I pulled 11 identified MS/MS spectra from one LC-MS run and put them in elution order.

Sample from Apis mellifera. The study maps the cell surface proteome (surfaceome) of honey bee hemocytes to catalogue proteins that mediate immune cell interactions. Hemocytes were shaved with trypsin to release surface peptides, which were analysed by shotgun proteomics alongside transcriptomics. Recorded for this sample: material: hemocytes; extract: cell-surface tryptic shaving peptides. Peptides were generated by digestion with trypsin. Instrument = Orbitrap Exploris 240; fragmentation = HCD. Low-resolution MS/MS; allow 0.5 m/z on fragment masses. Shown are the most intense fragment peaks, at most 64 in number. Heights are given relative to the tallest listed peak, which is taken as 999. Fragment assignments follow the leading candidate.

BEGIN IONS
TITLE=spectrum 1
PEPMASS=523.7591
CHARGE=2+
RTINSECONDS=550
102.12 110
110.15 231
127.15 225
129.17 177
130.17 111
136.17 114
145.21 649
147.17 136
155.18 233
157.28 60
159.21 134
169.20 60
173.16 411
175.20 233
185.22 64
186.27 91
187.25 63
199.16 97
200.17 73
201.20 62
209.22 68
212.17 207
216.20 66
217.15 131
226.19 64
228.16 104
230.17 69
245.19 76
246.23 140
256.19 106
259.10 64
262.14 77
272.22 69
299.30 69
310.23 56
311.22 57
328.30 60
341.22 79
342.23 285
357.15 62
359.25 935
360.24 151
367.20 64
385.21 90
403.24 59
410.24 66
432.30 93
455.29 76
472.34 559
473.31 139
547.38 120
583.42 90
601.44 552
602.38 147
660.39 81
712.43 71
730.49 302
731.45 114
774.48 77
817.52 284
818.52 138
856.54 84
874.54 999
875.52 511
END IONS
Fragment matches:
a2+: 145.21
b2-H2O+: 155.18
y1-H2O+: 157.28
b2+: 173.16
y1+: 175.20
b3-H2O+: 212.17
b3+: 230.17
y2-NH3+: 245.19
y2+: 262.14
b4-H2O+: 299.30
y3-H2O+: 341.22
y3-NH3+: 342.23
y3+: 359.25
y3+ 13C: 360.24
y4-NH3+: 455.29
y4+: 472.34
y4+ 13C: 473.31
y5-H2O+: 583.42
y5+: 601.44
y5+ 13C: 602.38
a7+: 660.39
y6-H2O+: 712.43
y6+: 730.49
y6+ 13C: 731.45
y7+: 817.52
y7+ 13C: 818.52
y8-H2O+: 856.54
y8+: 874.54
y8+ 13C: 875.52
Best match: ATGSEELPSR
ID confidence: secure
Calculated mass: 1045.5040 Da | Order not shown by the fragments: A1-T2

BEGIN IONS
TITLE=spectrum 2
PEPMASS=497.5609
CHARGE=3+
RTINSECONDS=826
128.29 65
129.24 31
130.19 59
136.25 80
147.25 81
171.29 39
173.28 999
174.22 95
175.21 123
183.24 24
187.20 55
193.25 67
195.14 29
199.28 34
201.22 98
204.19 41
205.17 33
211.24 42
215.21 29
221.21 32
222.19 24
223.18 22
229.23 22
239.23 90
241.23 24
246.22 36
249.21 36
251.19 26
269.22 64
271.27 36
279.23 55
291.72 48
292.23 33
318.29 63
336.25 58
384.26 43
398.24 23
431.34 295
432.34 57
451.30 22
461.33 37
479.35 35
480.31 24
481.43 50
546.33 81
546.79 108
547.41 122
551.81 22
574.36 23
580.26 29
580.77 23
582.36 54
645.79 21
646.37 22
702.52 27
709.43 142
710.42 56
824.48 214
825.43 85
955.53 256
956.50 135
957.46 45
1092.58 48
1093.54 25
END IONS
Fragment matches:
imm Y: 136.25
a2+: 173.28
y1+: 175.21
b2-H2O+: 183.24
b2+: 201.22
y2-NH3+: 229.23
y2+: 246.22
y4+: 431.34
y4+ 13C: 432.34
y5+: 546.33
y9++: 546.79
y11++: 645.79
y12++: 702.52
y6+: 709.43
y6+ 13C: 710.42
y7+: 824.48
y7+ 13C: 825.43
y8+: 955.53
y8+ 13C: 956.50
y9+: 1092.58
y9+ 13C: 1093.54
Best match: SIPTHMDYDGQAR
ID confidence: secure
Calculated mass: 1489.6620 Da | Order not shown by the fragments: P3-T4, G10-Q11

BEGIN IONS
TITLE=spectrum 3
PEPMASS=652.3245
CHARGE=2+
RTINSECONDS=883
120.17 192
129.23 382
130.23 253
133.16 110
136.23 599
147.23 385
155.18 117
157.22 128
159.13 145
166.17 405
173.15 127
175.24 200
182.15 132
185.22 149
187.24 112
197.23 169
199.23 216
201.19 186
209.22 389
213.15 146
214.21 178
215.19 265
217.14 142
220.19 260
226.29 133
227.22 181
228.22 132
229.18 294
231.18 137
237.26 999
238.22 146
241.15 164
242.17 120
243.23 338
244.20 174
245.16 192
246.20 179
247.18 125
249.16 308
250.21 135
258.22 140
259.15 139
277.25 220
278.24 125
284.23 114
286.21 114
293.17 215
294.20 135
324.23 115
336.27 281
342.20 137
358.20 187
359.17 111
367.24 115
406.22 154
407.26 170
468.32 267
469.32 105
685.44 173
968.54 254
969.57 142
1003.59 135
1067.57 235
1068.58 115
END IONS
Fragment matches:
y1-H2O+: 129.23
imm Y: 136.23
y1+: 147.23
imm W: 159.13
a2+: 209.22
b2+: 237.26
y2-NH3+: 293.17
b3+: 336.27
y3+: 367.24
y4+: 468.32
y4+ 13C: 469.32
y8+: 968.54
y8+ 13C: 969.57
y9+: 1067.57
y9+ 13C: 1068.58
Best match: VHVWNAETGYK
ID confidence: secure
Calculated mass: 1302.6357 Da | Order not shown by the fragments: V1-H2, W4-E7, G9-Y10

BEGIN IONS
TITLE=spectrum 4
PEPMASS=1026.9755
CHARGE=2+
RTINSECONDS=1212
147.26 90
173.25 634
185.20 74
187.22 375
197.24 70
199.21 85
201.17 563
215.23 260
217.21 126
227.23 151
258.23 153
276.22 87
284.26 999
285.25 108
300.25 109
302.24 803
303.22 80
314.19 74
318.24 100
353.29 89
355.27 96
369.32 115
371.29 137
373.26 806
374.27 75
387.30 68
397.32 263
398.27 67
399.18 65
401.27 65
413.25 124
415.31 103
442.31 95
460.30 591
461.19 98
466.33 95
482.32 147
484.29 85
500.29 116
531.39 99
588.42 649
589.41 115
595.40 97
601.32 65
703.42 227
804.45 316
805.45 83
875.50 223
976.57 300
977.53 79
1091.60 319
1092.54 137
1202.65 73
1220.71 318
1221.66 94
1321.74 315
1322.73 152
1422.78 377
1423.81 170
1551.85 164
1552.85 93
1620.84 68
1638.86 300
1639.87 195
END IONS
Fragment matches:
y1+: 147.26
a2+: 173.25
b2+: 201.17
y2-H2O+: 258.23
y2+: 276.22
b3-H2O+: 284.26
b3+: 302.24
y3-H2O+: 355.27
y3+: 373.26
y3+ 13C: 374.27
a4+: 387.30
b4-H2O+: 397.32
b4-H2O+ 13C: 398.27
b4+: 415.31
y4-H2O+: 442.31
y4+: 460.30
y4+ 13C: 461.19
b5-H2O+: 484.29
y5+: 531.39
y6+: 588.42
y6+ 13C: 589.41
y7+: 703.42
y8+: 804.45
y8+ 13C: 805.45
y9+: 875.50
y10+: 976.57
y10+ 13C: 977.53
y11+: 1091.60
y11+ 13C: 1092.54
y12-H2O+: 1202.65
y12+: 1220.71
y12+ 13C: 1221.66
y13+: 1321.74
y13+ 13C: 1322.73
y14+: 1422.78
y14+ 13C: 1423.81
y15+: 1551.85
y15+ 13C: 1552.85
y16-H2O+: 1620.84
y16+: 1638.86
y16+ 13C: 1639.87
Best match: SITLSETTEDTATDGASPEK
ID confidence: secure
Calculated mass: 2051.9383 Da | Order not shown by the fragments: S1-I2

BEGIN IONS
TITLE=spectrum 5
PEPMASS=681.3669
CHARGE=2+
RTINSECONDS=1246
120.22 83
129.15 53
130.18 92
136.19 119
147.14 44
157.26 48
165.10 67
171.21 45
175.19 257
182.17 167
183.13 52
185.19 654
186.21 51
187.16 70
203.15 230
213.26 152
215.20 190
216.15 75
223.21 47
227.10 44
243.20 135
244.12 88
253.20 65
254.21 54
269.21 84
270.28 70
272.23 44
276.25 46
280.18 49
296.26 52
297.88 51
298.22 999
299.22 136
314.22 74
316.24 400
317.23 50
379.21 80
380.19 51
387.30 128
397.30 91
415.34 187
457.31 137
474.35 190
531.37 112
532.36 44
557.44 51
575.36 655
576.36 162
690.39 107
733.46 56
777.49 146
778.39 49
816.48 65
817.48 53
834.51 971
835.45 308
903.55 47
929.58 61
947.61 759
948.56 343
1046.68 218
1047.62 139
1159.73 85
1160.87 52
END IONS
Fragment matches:
y1-H2O+: 157.26
y1+ or a2+: 175.19
b2-H2O+: 185.19
b2+: 203.15
y2+: 276.25
b3-H2O+: 298.22
b3+: 316.24
a4+: 387.30
b4-H2O+: 397.30
b4+: 415.34
y4-NH3+: 457.31
y4+: 474.35
y5+: 575.36
y5+ 13C: 576.36
y6+: 690.39
y7+: 777.49
y7+ 13C: 778.39
y8-H2O+: 816.48
y8+: 834.51
y8+ 13C: 835.45
y9-H2O+: 929.58
y9+: 947.61
y9+ 13C: 948.56
y10+: 1046.68
y10+ 13C: 1047.62
y11+: 1159.73
y11+ 13C: 1160.87
Best match: TTLVLGSDTPTTR
ID confidence: secure
Calculated mass: 1360.7198 Da | Order not shown by the fragments: P10-T11, T12-R13

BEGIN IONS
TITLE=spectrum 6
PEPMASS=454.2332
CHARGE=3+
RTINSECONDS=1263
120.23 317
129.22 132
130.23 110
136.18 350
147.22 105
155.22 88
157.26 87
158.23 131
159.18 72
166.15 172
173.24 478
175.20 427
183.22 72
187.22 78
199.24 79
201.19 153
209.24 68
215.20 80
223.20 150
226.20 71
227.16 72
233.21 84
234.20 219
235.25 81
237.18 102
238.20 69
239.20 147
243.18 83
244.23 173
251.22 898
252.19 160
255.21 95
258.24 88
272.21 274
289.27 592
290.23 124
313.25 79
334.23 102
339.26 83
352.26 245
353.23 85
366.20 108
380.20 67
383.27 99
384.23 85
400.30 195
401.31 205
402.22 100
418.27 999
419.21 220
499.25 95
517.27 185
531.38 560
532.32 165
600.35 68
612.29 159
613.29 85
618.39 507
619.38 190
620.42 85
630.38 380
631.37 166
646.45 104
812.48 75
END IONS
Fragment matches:
imm Y: 136.18
y1+: 175.20
a2+: 223.20
b2-H2O+: 233.21
b2+: 251.22
b4++: 258.24
y2-NH3+: 272.21
y2+: 289.27
b3-H2O+: 334.23
b3+: 352.26
b3+ 13C: 353.23
y6++: 366.20
y3-H2O+: 400.30
y3+: 418.27
y3+ 13C: 419.21
y4+: 531.38
y4+ 13C: 532.32
y5-H2O+: 600.35
y5+: 618.39
y5+ 13C: 619.38
b5+: 630.38
b5+ 13C: 631.37
b7-H2O+: 812.48
Best match: LHTYDLSIENR
ID confidence: secure
Calculated mass: 1359.6783 Da | Order not shown by the fragments: L1-H2

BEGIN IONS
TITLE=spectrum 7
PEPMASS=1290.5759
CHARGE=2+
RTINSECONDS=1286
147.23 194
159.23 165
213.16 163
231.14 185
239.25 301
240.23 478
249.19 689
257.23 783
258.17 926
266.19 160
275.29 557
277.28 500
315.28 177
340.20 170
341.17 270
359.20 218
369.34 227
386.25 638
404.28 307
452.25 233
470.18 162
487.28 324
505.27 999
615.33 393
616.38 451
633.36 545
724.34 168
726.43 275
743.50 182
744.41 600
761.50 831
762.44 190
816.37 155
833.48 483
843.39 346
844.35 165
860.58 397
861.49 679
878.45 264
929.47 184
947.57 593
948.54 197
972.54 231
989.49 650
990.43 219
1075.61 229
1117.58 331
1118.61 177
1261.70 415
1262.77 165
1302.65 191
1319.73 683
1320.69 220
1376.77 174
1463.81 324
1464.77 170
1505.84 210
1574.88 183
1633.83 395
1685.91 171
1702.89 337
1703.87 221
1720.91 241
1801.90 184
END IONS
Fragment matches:
y1+: 147.23
imm W: 159.23
a2+: 249.19
y2-H2O+: 257.23
y2+: 275.29
b2+: 277.28
y3+: 404.28
y4+ or b4-H2O+: 505.27
y5-NH3+: 616.38
y5+: 633.36
b6+: 724.34
y6-H2O+: 743.50
y6+: 761.50
y6+ 13C: 762.44
a7+: 833.48
b7-H2O+: 843.39
y7+: 860.58
b7+: 861.49
y8+: 947.57
y8+ 13C: 948.54
b8-NH3+: 972.54
b8+: 989.49
b8+ 13C: 990.43
y9+: 1075.61
b9+: 1117.58
b9+ 13C: 1118.61
y10+: 1261.70
y10+ 13C: 1262.77
b11-NH3+: 1302.65
b11+: 1319.73
b11+ 13C: 1320.69
y11+: 1376.77
y12+: 1463.81
y12+ 13C: 1464.77
b12+: 1505.84
y13-NH3+: 1574.88
b13+: 1633.83
y14-NH3+ or b14-H2O+: 1702.89
b14+: 1720.91
b15-H2O+: 1801.90
Best match: YIMDNSHQQSDWQSVQQTEQK
ID confidence: secure
Calculated mass: 2579.1347 Da | Order not shown by the fragments: Y1-I2, M3-S6, Q17-T18

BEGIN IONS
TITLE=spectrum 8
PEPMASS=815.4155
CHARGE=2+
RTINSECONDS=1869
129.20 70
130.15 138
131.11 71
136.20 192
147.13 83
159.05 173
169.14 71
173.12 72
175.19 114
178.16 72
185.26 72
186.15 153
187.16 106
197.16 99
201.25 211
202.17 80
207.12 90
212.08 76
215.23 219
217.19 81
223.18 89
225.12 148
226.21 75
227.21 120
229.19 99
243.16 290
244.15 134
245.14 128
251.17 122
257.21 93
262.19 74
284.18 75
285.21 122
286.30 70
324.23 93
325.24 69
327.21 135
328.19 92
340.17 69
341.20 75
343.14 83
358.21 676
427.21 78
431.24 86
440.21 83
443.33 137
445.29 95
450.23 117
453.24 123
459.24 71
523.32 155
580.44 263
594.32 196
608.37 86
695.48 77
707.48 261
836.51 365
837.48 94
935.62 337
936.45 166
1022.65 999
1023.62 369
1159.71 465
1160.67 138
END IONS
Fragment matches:
y1+: 175.19
a2+: 215.23
b2-H2O+: 225.12
b2+: 243.16
y2+: 262.19
b3-H2O+: 340.17
b3-NH3+: 341.20
b3+: 358.21
a4+: 443.33
b4-H2O+: 453.24
y9-H2O++: 459.24
y5+: 523.32
y11++ or a5+: 580.44
y6+: 594.32
b5+: 608.37
b6+: 695.48
y7+: 707.48
y8+: 836.51
y8+ 13C: 837.48
y9+: 935.62
y9+ 13C: 936.45
y10+: 1022.65
y10+ 13C: 1023.62
y11+: 1159.71
y11+ 13C: 1160.67
Best match: LEDIHSVELAGGFSR
ID confidence: secure
Calculated mass: 1628.8158 Da | Order not shown by the fragments: L1-E2, G11-F13

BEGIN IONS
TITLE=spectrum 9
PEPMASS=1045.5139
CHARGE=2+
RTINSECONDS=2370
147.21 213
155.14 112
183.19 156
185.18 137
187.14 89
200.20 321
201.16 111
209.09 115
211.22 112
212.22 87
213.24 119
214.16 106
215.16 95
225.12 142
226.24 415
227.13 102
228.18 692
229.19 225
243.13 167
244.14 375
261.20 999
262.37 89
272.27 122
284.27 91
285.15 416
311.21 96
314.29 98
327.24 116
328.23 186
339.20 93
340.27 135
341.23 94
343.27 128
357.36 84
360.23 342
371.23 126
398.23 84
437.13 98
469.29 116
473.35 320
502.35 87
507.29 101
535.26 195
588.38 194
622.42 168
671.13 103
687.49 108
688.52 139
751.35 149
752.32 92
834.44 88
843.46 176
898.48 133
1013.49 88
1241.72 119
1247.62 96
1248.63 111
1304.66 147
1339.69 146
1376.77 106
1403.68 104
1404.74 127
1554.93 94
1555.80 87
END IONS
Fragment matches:
y1+: 147.21
a2+: 200.20
b2-NH3+: 211.22
b2+: 228.18
y2-H2O+: 243.13
y2-NH3+: 244.14
y2+: 261.20
b3+: 285.15
y3-NH3+: 343.27
y3+: 360.23
b4+: 398.23
y4+: 473.35
a5+: 507.29
b5+: 535.26
y5+: 588.38
b6+: 622.42
y6+: 687.49
b7+: 751.35
b7+ 13C: 752.32
y8+: 843.46
b8+: 898.48
b11+: 1247.62
b12+: 1304.66
y12+: 1339.69
b13+: 1403.68
y14+: 1555.80
Best match: NLGIHSEM[+15.9949]FSDGVVDLVNK
ID confidence: secure
Calculated mass: 2089.0150 Da | Order not shown by the fragments: N1-L2, F9-D11

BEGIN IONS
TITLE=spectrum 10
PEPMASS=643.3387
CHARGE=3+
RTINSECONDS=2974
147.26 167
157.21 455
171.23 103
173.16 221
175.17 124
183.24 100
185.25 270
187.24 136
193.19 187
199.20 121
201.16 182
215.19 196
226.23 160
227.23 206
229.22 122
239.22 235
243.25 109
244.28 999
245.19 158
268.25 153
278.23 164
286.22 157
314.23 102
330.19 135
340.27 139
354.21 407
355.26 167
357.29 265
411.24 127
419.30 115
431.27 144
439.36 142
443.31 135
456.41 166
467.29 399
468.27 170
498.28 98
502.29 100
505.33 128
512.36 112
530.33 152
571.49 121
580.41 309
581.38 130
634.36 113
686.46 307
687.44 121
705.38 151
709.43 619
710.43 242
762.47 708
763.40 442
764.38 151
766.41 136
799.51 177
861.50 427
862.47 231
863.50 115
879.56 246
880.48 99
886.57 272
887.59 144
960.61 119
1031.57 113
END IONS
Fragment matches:
y1+: 147.26
y2-H2O+: 226.23
y2-NH3+: 227.23
b2+: 239.22
y2+: 244.28
y5++: 286.22
y3-NH3+: 340.27
b3+: 354.21
y3+: 357.29
b8-H2O++: 431.27
y4-NH3+ or a4+: 439.36
y4+: 456.41
b4+: 467.29
b4+ 13C: 468.27
y5+: 571.49
b5+: 580.41
b5+ 13C: 581.38
y6+: 686.46
y6+ 13C: 687.44
b6+: 709.43
b6+ 13C: 710.43
y7+: 799.51
b8-H2O+: 861.50
b8-H2O+ 13C: 862.47
b8+: 879.56
b8+ 13C: 880.48
y8+: 886.57
y8+ 13C: 887.59
Best match: THDILEIGYSLDDVLPK
ID confidence: secure
Calculated mass: 1926.9939 Da | Order not shown by the fragments: T1-H2, I7-G8

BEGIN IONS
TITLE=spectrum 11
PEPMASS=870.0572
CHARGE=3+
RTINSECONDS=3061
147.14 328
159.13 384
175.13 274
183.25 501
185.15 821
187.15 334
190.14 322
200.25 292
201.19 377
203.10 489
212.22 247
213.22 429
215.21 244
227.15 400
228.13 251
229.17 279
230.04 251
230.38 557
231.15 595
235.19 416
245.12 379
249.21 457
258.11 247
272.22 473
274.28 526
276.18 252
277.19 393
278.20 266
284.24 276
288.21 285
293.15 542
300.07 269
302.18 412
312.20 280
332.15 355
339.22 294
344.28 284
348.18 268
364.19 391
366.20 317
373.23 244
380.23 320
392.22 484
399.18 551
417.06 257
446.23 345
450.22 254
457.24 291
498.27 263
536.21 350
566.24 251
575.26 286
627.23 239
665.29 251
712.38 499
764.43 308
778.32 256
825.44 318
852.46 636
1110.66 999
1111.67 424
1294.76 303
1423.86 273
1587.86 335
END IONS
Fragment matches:
y1+: 147.14
a2+: 203.10
b2+: 231.15
y2-H2O+: 258.11
y2+: 276.18
y5++: 288.21
y4+: 446.23
y5+: 575.26
y6+: 712.38
b14++: 778.32
y7+: 825.44
y10+: 1110.66
y10+ 13C: 1111.67
y12+: 1294.76
y13+: 1423.86
Best match: DDFEDGDEVYEAIGEVLHEVAEK
ID confidence: probable
Calculated mass: 2607.1500 Da | Order not shown by the fragments: F3-Y10, A12-I13, E15-V16, V20-A21